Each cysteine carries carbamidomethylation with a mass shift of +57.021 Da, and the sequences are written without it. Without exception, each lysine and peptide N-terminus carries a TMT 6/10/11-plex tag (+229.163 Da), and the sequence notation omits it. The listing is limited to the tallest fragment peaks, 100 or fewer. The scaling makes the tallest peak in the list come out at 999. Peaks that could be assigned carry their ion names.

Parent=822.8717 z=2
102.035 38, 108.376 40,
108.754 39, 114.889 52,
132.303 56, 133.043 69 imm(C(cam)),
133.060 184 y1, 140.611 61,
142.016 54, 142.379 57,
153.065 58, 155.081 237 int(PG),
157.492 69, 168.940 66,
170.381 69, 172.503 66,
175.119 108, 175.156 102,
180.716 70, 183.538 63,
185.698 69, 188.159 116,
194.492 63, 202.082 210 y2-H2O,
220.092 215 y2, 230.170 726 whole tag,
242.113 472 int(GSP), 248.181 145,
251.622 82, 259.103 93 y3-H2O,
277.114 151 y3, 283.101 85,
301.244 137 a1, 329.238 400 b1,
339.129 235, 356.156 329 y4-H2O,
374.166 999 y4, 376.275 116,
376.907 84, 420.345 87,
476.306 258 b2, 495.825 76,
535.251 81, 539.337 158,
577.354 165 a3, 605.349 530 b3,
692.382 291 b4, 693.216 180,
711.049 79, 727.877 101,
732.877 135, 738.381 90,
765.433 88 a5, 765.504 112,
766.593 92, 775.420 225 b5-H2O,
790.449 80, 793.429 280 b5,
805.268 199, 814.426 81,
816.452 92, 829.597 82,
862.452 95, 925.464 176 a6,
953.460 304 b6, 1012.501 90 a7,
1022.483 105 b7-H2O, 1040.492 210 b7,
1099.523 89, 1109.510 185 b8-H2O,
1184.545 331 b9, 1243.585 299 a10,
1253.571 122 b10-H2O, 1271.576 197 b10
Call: VFESTCSSGSPGSN, probability 0.99
Monoisotopic mass: 1643.7300 Da | Error: -0.7 ppm | Backbone bonds with an ion: 12 of 13 | From protein: Leucine-rich PPR motif-containing protein, mitochondrial (Lrpprc, Q6PB66) | Position in protein: 107-120

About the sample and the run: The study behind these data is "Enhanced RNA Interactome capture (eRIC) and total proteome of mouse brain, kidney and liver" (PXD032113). Organism(s): Mus musculus. Experimental condition: strain: C57BL/6J; genotype: wild type. Cleavage enzyme: trypsin. The data come from Orbitrap Fusion Lumos.